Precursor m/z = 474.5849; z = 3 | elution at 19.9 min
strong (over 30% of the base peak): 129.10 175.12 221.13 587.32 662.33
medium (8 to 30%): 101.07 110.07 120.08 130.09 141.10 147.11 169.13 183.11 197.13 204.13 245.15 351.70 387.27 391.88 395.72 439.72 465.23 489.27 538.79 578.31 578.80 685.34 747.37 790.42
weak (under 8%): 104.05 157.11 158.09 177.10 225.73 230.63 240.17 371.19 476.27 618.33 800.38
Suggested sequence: TFPVVHHDGTRR, very strong, 99%
Modifications: none | Backbone bonds with an ion: 6 of 11 | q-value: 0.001
Explained peaks:
m/z 175.12: y_1+
m/z 245.15: y_4++
m/z 371.19: y_6++
m/z 439.72: y_7++
m/z 538.79: y_9++
m/z 587.32: y_10++
m/z 391.88: y_10+++
m/z 157.11: y_1-H2O+
m/z 158.09: y_1-NH3+
m/z 578.31: y_10-H2O++
m/z 578.80: y_10-NH3++
m/z 221.13: a_2+
m/z 169.13: internal PV-CO
m/z 197.13: internal PV
m/z 685.34: internal PVVHHD
m/z 110.07: imm. H
m/z 120.08: imm. F

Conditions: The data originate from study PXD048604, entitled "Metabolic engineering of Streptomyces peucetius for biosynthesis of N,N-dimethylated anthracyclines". Taxon: Streptomyces peucetius subsp. caesius. Protein digestion was performed with trypsin. The spectra come from Q Exactive HF, and fragmentation was by HCD.